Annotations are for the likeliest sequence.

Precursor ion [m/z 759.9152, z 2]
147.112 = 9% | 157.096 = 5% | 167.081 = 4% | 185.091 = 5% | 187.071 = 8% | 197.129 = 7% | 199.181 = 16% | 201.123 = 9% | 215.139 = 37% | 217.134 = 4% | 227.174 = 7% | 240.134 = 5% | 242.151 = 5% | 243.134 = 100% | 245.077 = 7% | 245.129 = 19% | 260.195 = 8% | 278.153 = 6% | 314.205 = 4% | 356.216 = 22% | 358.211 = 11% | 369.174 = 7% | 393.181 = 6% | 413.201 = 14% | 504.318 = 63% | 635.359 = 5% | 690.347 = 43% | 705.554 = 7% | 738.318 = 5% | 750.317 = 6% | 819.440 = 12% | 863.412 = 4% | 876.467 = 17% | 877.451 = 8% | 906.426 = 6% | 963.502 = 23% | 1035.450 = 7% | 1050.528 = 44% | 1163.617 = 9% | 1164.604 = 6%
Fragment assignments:
  147.112 y1 +K
  260.195 y2 +I
  504.318 y4 +PF
  635.359 y5 +M
  819.440 y7 +PS
  876.467 y8 +G
  963.502 y9 +S
  1050.528 y10 +S
  1163.617 y11 +L
  243.134 b2 +LE
  356.216 b3 +L
  215.139 a2
  157.096 int PS-CO
  167.081 int PS-H2O
  185.091 int PS
  199.181 int LL-CO
  201.123 int LS
  217.134 int PF-CO
  227.174 int LL
  245.129 int PF
  314.205 int LLS
  358.211 int PFI
Peptide: LELLSSGPSMPFIK (confidence 99%)
Chemical formula: C70H115N15O20S
Error: -0.3 ppm
Cleavages seen: 10 of 13
Species: Homo sapiens
Stretches of unproven order: L1-E2, P8-S9, P11-F12

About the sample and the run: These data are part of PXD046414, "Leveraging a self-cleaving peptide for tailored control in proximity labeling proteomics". The origin of the sample is Homo sapiens. Experimental condition: material: cells; extract: streptavidin pull-down of biotinylated proteins. For digestion, trypsin was used. Mass spectrometer: Q Exactive HF. Where isotope peaks gave a fragment's charge, it was converted to its singly charged m/z.